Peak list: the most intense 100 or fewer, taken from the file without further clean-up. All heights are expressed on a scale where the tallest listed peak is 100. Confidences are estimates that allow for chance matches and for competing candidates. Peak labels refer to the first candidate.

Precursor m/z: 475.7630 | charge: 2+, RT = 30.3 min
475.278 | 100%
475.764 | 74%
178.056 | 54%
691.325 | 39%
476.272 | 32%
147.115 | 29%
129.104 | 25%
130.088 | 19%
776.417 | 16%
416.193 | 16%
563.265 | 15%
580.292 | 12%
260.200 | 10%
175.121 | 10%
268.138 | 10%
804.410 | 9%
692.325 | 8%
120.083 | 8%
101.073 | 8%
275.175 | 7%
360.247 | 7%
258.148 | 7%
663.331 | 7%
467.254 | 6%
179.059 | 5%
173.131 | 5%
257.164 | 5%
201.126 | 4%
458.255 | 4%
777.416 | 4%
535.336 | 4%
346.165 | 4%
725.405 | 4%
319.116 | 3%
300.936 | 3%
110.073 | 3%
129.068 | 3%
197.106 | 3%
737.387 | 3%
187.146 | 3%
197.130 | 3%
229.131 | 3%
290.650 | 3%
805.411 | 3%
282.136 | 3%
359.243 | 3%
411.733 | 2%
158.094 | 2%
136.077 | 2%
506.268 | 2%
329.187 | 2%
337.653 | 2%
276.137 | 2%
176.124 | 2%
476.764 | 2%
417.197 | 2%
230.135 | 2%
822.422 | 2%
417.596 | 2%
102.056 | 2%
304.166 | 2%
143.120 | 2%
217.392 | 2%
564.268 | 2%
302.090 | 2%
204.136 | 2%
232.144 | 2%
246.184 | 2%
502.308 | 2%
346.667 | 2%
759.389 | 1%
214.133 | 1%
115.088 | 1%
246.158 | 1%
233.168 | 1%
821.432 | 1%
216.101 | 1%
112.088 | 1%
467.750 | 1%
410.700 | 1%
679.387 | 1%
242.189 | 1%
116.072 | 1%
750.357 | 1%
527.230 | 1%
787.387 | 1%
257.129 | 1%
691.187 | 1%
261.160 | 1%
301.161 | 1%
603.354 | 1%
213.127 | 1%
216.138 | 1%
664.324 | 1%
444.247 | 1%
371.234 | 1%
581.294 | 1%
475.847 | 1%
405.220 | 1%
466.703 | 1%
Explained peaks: 101.073 -> immonium Q; 112.088 -> immonium R-NH3; 120.083 -> immonium F; 129.104 -> y1-H2O; 130.088 -> y1-NH3; 147.115 -> y1; 197.106 -> b2-NH3; 214.133 -> b2; 242.189 -> y2-H2O; 260.200 -> y2; 282.136 -> b5²⁺; 337.653 -> b6-NH3²⁺; 346.165 -> b6²⁺; 346.667 -> b6²⁺ iso1; 371.234 -> y3-NH3; 416.193 -> b4; 417.197 -> b4 iso1; 467.254 -> parent-NH3²⁺; 475.764 -> parent²⁺; 535.336 -> y4; 563.265 -> b5; 564.268 -> b5 iso1; 663.331 -> a6; 691.325 -> b6; 692.325 -> b6 iso1; 737.387 -> y6; 776.417 -> a7; 777.416 -> a7 iso1; 787.387 -> b7-NH3; 804.410 -> b7; 805.411 -> b7 iso1
Putative peptide: GRSDFQIK [99%]
Monoisotopic mass: 949.4981 Da | Precursor error: +14.0 ppm | Matched intensity: 47% | Bonds covered: 5 of 7 | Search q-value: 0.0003 | Order taken from the database: G1-R2, S3-D4

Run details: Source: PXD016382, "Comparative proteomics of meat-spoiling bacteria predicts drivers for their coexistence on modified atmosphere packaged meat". The protease used was trypsin. Instrument: Q Exactive HF-X, HCD.